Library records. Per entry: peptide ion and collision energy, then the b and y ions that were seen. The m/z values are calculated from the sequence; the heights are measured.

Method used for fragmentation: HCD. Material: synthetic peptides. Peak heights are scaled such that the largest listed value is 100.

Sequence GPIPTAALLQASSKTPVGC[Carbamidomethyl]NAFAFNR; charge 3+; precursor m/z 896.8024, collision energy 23
• 155.081 ... 50.0 (b(2))
• 175.119 ... 2.9 (y(1))
• 268.166 ... 26.5 (b(3))
• 289.162 ... 2.9 (y(2))
• 365.218 ... 1.5 (b(4))
• 436.230 ... 4.4 (y(3))
• 466.266 ... 2.9 (b(5))
• 507.267 ... 5.9 (y(4))
• 528.738 ... 1.5 (y(9)^2+)
• 537.303 ... 5.9 (b(6))
• 608.340 ... 4.4 (b(7))
• 626.798 ... 19.1 (y(11)^2+)
• 654.336 ... 7.4 (y(5))
• 677.322 ... 4.4 (y(12)^2+)
• 718.909 ... 2.9 (b(15)^2+)
• 721.424 ... 4.4 (b(8))
• 725.373 ... 2.9 (y(6))
• 741.370 ... 2.9 (y(13)^2+)
• 784.886 ... 4.4 (y(14)^2+)
• 816.970 ... 1.5 (b(17)^2+)
• 828.402 ... 11.8 (y(15)^2+)
• 834.508 ... 2.9 (b(9))
• 839.416 ... 4.4 (y(7))
• 863.920 ... 13.2 (y(16)^2+)
• 927.949 ... 16.2 (y(17)^2+)
• 962.567 ... 2.9 (b(10))
• 984.491 ... 16.2 (y(18)^2+)
• 999.447 ... 2.9 (y(8))
• 1041.033 ... 10.3 (y(19)^2+)
• 1056.468 ... 11.8 (y(9))
• 1076.552 ... 11.8 (y(20)^2+)
• 1112.071 ... 8.8 (y(21)^2+)
• 1162.594 ... 8.8 (y(22)^2+)
• 1211.121 ... 100.0 (y(23)^2+)
• 1252.589 ... 19.1 (y(11))
• 1267.663 ... 5.9 (y(24)^2+)
• 1353.637 ... 4.4 (y(12))
• 1436.811 ... 1.5 (b(15))

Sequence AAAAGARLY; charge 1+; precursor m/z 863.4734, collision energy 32
• 143.081 ... 11.0 (b(2))
• 214.119 ... 48.0 (b(3))
• 285.156 ... 25.0 (b(4))
• 295.165 ... 11.0 (y(2))
• 342.177 ... 42.0 (b(5))
• 413.214 ... 30.0 (b(6))
• 569.315 ... 100.0 (b(7))
• 579.325 ... 12.0 (y(5))
• 682.399 ... 34.0 (b(8))

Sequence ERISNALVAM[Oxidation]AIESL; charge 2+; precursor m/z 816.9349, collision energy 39
• 132.102 ... 30.0 (y(1))
• 219.134 ... 26.0 (y(2))
• 286.151 ... 6.0 (b(2))
• 348.177 ... 2.0 (y(3))
• 392.719 ... 23.0 (b(7)^2+)
• 399.235 ... 2.0 (b(3))
• 442.253 ... 40.0 (b(8)^2+)
• 477.772 ... 22.0 (b(9)^2+)
• 486.267 ... 4.0 (b(4))
• 551.290 ... 3.0 (b(10)^2+)
• 600.310 ... 8.0 (b(5))
• 643.350 ... 14.0 (b(12)^2+)
• 671.347 ... 49.0 (b(6))
• 784.431 ... 100.0 (b(7))
• 883.500 ... 64.0 (b(8))
• 954.537 ... 57.0 (b(9))
• 1101.572 ... 12.0 (b(10))
• 1172.609 ... 21.0 (b(11))
• 1285.693 ... 2.0 (b(12))

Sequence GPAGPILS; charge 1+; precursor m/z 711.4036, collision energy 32
• 155.081 ... 36.0 (b(2))
• 219.134 ... 18.0 (y(2))
• 226.119 ... 23.0 (b(3))
• 283.140 ... 39.0 (b(4))
• 380.193 ... 33.0 (b(5))
• 429.271 ... 41.0 (y(4))
• 486.292 ... 16.0 (y(5))
• 493.277 ... 100.0 (b(6))
• 606.361 ... 61.0 (b(7))
• 654.382 ... 8.0 (y(7))

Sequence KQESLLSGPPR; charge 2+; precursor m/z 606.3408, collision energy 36
• 175.119 ... 6.0 (y(1))
• 257.161 ... 10.0 (b(2))
• 272.172 ... 2.0 (y(2))
• 369.224 ... 10.0 (y(3))
• 386.203 ... 5.0 (b(3))
• 426.246 ... 18.0 (y(4))
• 473.235 ... 2.0 (b(4))
• 513.278 ... 42.0 (y(5))
• 586.320 ... 4.0 (b(5))
• 626.362 ... 39.0 (y(6))
• 699.404 ... 3.0 (b(6))
• 739.446 ... 17.0 (y(7))
• 826.478 ... 52.0 (y(8))
• 843.457 ... 2.0 (b(8))
• 955.521 ... 100.0 (y(9))
• 1083.579 ... 64.0 (y(10))

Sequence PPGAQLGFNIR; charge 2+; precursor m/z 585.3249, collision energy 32
• 175.119 ... 16.0 (y(1))
• 195.113 ... 4.0 (b(2))
• 252.134 ... 4.0 (b(3))
• 288.203 ... 4.0 (y(2))
• 323.171 ... 6.0 (b(4))
• 402.246 ... 4.0 (y(3))
• 451.230 ... 4.0 (b(5))
• 536.799 ... 100.0 (y(10)^2+)
• 549.314 ... 4.0 (y(4))
• 564.314 ... 4.0 (b(6))
• 606.336 ... 42.0 (y(5))
• 719.420 ... 28.0 (y(6))
• 768.404 ... 2.0 (b(8))
• 847.478 ... 17.0 (y(7))
• 882.447 ... 4.0 (b(9))
• 918.516 ... 11.0 (y(8))
• 975.537 ... 36.0 (y(9))
• 995.531 ... 2.0 (b(10))
• 1072.590 ... 40.0 (y(10))